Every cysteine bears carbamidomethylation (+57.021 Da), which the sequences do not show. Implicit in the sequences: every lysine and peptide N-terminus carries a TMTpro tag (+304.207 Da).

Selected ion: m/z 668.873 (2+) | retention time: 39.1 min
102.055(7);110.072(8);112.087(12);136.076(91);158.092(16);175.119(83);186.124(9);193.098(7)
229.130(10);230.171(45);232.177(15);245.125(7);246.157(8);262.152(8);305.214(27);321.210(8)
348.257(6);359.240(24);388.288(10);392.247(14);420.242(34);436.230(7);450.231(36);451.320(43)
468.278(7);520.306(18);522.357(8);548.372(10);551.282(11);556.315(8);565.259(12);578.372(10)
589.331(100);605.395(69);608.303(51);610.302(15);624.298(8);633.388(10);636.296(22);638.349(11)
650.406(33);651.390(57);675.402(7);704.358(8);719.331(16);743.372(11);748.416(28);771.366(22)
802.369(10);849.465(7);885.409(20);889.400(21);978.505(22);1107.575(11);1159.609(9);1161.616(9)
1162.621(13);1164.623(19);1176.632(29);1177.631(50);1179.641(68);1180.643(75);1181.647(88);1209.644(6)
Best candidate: SQIDTEIAR [0.99]
Calculated monoisotopic mass: 1335.7319 Da
Share of listed intensity explained: 31%
Cleavages seen: 8 of 8
Explained peaks: 175.119 = y1, 246.157 = y2, 359.240 = y3, 589.331 = y5, 704.358 = y6, 392.247 = b1, 520.306 = b2, 633.388 = b3, 748.416 = b4, 849.465 = b5, 978.505 = b6, 1162.621 = b8, 158.092 = y1-NH3, 229.130 = y2-NH3, 605.395 = a3, 102.055 = immonium E, 112.087 = immonium R-NH3, 305.214 = cleaved tag
Further peaks fit a co-eluting peptide: DMGYNVSM(+15.99)M(+15.99)ADSTSR (3+), giving 262.152 = y2, 450.231 = y4, 551.282 = b2, 565.259 = y5, 608.303 = b3, 636.296 = y6, 771.366 = b4, 885.409 = b5

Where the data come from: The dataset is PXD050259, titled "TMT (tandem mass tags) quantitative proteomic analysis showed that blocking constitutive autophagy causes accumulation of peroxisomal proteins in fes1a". Organism: Arabidopsis thaliana. Sample conditions: material: seedlings; medium: MS solid medium. The proteins underwent trypsin digestion. Instrument: Q Exactive HF (fragmentation by HCD).